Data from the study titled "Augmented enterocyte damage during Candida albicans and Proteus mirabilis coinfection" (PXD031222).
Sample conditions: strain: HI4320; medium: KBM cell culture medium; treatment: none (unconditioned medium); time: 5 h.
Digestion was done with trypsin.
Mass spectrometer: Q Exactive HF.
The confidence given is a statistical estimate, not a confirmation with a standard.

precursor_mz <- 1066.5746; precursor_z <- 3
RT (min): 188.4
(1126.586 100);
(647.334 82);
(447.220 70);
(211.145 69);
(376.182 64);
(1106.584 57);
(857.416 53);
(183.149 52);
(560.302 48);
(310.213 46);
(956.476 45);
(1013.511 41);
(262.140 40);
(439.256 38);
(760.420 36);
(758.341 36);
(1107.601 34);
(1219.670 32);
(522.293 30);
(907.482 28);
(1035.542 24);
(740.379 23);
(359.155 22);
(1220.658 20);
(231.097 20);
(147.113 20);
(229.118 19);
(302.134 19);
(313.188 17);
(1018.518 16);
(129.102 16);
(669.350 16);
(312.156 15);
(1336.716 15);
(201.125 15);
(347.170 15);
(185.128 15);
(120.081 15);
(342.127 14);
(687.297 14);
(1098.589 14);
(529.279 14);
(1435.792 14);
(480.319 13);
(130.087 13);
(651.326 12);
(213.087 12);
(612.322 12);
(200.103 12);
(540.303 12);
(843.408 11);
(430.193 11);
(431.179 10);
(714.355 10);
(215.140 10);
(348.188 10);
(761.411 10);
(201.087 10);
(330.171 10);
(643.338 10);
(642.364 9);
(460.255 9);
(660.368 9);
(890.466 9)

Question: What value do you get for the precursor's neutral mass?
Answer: (m/z − 1.00728) × 3 = 3196.702 Da.

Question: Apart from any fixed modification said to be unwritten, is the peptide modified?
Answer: None to report.

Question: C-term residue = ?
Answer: Lysine, i.e. K.

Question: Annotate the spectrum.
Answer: {"imm(F)": 120.081, "y1-H2O+": 129.102, "y1-NH3+": 130.087, "y1+": 147.113, "int. LP-CO": 183.149, "int. AL": 185.128, "int. AQ": 200.103, "int. EA": 201.087, "int. LS": 201.125, "int. LP": 211.145, "int. ET-H2O": 213.087, "a2+": 215.140, "int. VE": 229.118, "int. ET": 231.097, "y2+": 262.140, "int. TEA": 302.134, "int. PLV": 310.213, "int. IAQ": 313.188, "int. AQF": 347.170, "int. FLS": 348.188, "y3-NH3+": 359.155, "y3+": 376.182, "y4-NH3+": 430.193, "int. ETEA": 431.179, "int. PLVE": 439.256, "y4+": 447.220, "int. IAQF": 460.255, "int. PLVET": 540.303, "y5+": 560.302, "b12++": 612.322, "y6+": 647.334, "b6+": 687.297, "b7+": 758.341, "y7+": 760.420, "b8+": 857.416, "y8-NH3+": 890.466, "y8+": 907.482, "b9+": 956.476, "b10+": 1013.511, "y9-NH3+": 1018.518, "y9+": 1035.542, "a11+": 1098.589, "y10+": 1106.584, "b11+": 1126.586, "y11+": 1219.670, "b13+": 1336.716, "b14+": 1435.792}

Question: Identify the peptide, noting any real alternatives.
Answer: IEGSYHAVVGLPLVETEALIAQFLSLANDK (99%)

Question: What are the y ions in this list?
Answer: y1, y2, y3, y4, y5, y6, y7, y8, y9, y10 and y11.

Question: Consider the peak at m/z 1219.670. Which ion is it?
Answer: m/z 1219.670: y11+, the last 11 residues (IAQFLSLANDK), charge 1+.

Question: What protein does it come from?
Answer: dTTP/UTP pyrophosphatase (PMI3634, B4EX33, Proteus mirabilis), residues 163 to 192.